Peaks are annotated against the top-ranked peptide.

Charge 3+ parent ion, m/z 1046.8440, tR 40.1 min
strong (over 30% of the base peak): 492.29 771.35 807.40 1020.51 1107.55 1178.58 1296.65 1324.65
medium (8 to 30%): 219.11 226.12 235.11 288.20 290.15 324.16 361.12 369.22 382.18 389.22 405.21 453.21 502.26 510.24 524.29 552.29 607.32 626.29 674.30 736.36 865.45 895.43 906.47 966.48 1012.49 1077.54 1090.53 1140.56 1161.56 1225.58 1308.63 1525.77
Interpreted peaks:
288.20,y2 +IR
492.29,y4 +GF
607.32,y5 +D
736.36,y6 +E
807.40,y7 +A
906.47,y8 +V
1020.51,y9 +N
1107.55,y10 +S
1178.58,y11 +A
1525.77,y14 +SLF
235.11,b2 +YA
382.18,b3 +F
453.21,b4 +A
552.29,b5 +V
1012.49,b9
1140.56,b10 +Q
1161.56,y11-NH3
1308.63,y12-NH3
524.29,a5
219.11,internal AF
290.15,internal AFA
361.12,internal NMD
389.22,internal AFAV
Suggested sequence: YAFAVGQQFQNMDISLFASNVAEDGFIR
Chance of being right: 0.99
Elemental formula: C142H208N36O43S
Calculated mass: 3137.4917 Da
Matched intensity: 59%
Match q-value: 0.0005
Protein: Putative TonB-dependent receptor (NITMOv2_0554, A0A0K2G7T3)
Location: 271-298
Order not fixed by the main ion series: Y1-A2, G6-F9, N11-I14, S15-F17, G25-F26, I27-R28

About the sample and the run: The specimen is from Nitrospira moscoviensis. The sample: strain: M-1; genome: NZ_CP011801.1; material: cells; medium: NOB mineral salts medium with nitrite; setting: membrane bioreactor, steady state; extract: membrane protein fraction (DDM solubilised). Protein cleavage by trypsin. MS used: Q Exactive.